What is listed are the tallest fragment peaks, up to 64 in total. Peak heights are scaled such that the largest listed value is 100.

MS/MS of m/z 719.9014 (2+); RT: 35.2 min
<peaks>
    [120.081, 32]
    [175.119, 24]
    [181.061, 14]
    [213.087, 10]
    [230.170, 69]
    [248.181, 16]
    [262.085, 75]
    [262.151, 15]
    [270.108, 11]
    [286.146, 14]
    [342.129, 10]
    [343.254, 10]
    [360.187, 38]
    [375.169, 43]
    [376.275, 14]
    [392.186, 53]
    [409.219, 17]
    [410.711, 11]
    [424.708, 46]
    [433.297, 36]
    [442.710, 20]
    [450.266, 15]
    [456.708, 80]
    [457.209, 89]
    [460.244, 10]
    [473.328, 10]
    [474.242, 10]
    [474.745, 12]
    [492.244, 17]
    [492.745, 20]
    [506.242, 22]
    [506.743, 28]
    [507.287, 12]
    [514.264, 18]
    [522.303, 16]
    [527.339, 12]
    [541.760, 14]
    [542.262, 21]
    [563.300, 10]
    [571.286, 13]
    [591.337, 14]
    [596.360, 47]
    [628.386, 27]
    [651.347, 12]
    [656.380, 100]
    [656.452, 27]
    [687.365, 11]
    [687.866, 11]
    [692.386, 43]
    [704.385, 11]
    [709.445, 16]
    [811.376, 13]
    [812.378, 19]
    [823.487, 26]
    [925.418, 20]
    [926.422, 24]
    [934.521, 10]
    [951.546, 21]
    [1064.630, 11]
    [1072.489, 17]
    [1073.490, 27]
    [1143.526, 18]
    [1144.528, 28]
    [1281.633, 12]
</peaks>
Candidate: NM[Oxidation]LLQNLYGK[TMT6plex] - very strong, 99%
Error: +2.1 ppm
Share of listed intensity explained: 23%
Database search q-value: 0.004
Protein: Adenylosuccinate synthetase (purA, A0ABX6NJT5)
Residues: 171-180
Taxon: Oceanidesulfovibrio marinus
Peak annotations:
| m/z | ion |
|---|---|
| 230.17 | whole tag |
| 262.09 | b(2) |
| 375.17 | b(3) |
| 376.28 | y(1) |
| 433.30 | y(2) |
| 596.36 | y(3) |
| 709.45 | y(4) |
| 823.49 | y(5) |
| 934.52 | y(6)-17 |
| 951.55 | y(6) |
| 1064.63 | y(7) |

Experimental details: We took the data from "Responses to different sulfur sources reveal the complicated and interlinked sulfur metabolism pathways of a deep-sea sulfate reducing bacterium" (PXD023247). The sample was obtained from Oceanidesulfovibrio marinus. The sample: run type: fraction series; strain: CS1; material: cells. Digestion: trypsin. Instrument: Q Exactive Plus (fragmentation by HCD).